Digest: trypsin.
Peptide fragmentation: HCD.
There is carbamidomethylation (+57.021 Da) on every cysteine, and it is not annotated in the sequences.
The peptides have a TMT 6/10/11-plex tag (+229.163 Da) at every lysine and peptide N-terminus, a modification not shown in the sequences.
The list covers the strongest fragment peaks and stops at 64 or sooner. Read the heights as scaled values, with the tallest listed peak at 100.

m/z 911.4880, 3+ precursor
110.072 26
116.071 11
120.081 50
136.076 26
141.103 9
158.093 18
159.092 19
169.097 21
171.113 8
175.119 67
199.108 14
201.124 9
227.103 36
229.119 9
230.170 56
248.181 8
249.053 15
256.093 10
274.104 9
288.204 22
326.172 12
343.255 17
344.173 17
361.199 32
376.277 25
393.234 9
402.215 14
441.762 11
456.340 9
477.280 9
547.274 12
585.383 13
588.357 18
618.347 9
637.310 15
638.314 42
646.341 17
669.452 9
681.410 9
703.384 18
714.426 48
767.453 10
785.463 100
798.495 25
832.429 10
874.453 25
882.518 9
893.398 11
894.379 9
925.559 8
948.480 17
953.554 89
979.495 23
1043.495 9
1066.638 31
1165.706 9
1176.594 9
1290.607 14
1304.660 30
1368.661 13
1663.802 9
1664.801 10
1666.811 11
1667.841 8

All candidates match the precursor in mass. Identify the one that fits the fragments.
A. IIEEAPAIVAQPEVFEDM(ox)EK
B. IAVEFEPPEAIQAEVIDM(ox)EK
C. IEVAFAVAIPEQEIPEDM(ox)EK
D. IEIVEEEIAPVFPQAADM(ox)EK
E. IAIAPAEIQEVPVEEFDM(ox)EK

Pick A, IIEEAPAIVAQPEVFEDM(ox)EK. The matched b and y ions number 13 for A, 2 for B, 2 for C, 3 for D and 4 for E.

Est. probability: 99%
Ions assigned:
- 120.081: immonium F
- 230.170: intact tag
- 326.172: internal-PEV
- 343.255: b1
- 376.277: y1
- 456.340: b2
- 585.383: b3
- 588.357: y3-CH4SO
- 703.384: y4-CH4SO
- 714.426: b4
- 767.453: b5-H2O
- 785.463: b5
- 832.429: y5-CH4SO
- 882.518: b6
- 925.559: a7
- 953.554: b7
- 979.495: y6-CH4SO
- 1043.495: y6
- 1066.638: b8
- 1165.706: b9
- 1304.660: y9-CH4SO
- 1368.661: y9
- 1666.811: y12